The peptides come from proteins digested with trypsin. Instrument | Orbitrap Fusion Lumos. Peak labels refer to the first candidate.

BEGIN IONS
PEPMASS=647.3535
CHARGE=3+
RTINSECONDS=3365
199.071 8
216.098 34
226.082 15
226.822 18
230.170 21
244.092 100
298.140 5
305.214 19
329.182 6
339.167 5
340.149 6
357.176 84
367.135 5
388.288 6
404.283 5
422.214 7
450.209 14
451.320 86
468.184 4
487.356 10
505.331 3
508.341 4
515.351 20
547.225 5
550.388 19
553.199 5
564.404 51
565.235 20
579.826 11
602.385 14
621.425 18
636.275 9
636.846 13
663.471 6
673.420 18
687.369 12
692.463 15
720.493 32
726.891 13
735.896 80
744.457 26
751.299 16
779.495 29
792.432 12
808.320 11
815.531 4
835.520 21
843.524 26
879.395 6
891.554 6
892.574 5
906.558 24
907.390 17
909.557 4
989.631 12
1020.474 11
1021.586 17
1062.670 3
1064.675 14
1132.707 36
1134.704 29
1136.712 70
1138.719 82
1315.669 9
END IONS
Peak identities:
216.098 → a2
226.082 → b2-18
244.092 → b2
305.214 → intact tag
329.182 → a3
339.167 → b3-18
340.149 → b3-17
357.176 → b3
367.135 → int(GGHD)
450.209 → int(PTGGH)
451.320 → y1
564.404 → y2
565.235 → int(PTGGHD)
579.826 → y8^2+
636.846 → y10^2+
663.471 → y3
687.369 → y11^2+
720.493 → y4
726.891 → y12-18^2+
735.896 → y12^2+
792.432 → y13^2+
835.520 → y5
906.558 → y6
1021.586 → y7
Putative peptide: NEIIPTGGHDADGVLK[TMTpro] [confident, 99%]
Molecular formula: C78[13C]7H139N21[15N]2O28 | Error: +2.6 ppm | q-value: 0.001